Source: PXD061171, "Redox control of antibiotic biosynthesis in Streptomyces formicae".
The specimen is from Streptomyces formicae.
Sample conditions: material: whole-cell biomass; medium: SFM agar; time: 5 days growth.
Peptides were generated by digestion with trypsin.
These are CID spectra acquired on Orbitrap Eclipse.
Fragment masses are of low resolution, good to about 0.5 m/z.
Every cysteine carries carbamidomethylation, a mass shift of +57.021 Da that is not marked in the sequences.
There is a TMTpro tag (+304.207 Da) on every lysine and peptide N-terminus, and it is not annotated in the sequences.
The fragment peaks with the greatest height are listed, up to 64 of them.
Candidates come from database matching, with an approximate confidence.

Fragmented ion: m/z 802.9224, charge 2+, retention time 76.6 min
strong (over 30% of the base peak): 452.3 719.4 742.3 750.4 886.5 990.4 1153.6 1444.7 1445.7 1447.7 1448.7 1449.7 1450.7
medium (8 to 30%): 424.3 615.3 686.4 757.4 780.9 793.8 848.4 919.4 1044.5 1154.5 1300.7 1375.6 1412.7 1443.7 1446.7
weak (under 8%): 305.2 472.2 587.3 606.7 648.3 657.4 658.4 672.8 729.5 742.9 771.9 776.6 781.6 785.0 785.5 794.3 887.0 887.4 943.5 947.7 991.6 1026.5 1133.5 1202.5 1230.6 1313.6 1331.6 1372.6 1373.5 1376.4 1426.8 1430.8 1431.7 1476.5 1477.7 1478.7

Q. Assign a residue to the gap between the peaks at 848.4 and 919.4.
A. The difference is 71.0, which corresponds to alanine (A), residue mass 71.0.

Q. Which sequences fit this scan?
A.
#1 FYAAEGTWTVR | 99%

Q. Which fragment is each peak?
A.
* 719.4 = y6
* 848.4 = y7
* 919.4 = y8
* 990.4 = y9
* 1153.6 = y10
* 452.3 = b1
* 615.3 = b2
* 686.4 = b3
* 757.4 = b4
* 886.5 = b5
* 943.5 = b6
* 1044.5 = b7
* 1230.6 = b8
* 1331.6 = b9
* 1430.8 = b10
* 1026.5 = b7-H2O
* 1313.6 = b9-H2O
* 1412.7 = b10-H2O
* 424.3 = a1
* 587.3 = a2
* 729.5 = a4
* 1202.5 = a8
* 793.8 = p-H2O^2
* 991.6 = y9 13C
* 1154.5 = y10 13C
* 1431.7 = b10 13C

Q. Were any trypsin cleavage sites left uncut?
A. None.